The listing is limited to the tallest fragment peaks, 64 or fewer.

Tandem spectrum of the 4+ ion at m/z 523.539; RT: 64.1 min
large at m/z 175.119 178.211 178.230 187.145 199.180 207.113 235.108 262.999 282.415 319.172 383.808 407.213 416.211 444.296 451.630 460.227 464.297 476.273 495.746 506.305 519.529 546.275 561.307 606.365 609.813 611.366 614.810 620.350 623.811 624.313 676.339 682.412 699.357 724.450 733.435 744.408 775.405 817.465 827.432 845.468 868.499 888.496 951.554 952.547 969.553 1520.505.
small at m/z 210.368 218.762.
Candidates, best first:
1. YAPRPIFISGTIVDK(+114.04)SGR - highly likely, 90%
Explained intensity: 37% | Bonds covered: 8 of 17 | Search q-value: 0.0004 | Protein: Methionine synthase (MTR, Q99707) | Position in protein: 217-234 | Organism: Homo sapiens
Peak labels: y1 (175.119) | a2 (207.113) | b2 (235.108) | y3 (319.172) | int. PRPI (464.297) | y4 (561.307) | int. PRPIF (611.366) | y5 (676.339) | int. PRPIFI (724.450) | y6 (775.405) | b7 (845.468) | y7 (888.496)

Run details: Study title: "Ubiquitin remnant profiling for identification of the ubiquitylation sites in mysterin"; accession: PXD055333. The specimen is from Homo sapiens. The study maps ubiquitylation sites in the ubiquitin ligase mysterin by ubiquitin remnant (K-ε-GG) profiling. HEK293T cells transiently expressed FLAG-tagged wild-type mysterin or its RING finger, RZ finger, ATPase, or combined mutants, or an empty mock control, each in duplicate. Experimental condition: strain: HEK293T; material: cells; genotype: mysterin RING finger mutant (H4014N) overexpression; extract: K-ε-GG ubiquitin remnant peptide enrichment. Digestion of the proteins employed trypsin. MS2 spectra: HCD, acquired on Orbitrap Fusion Lumos.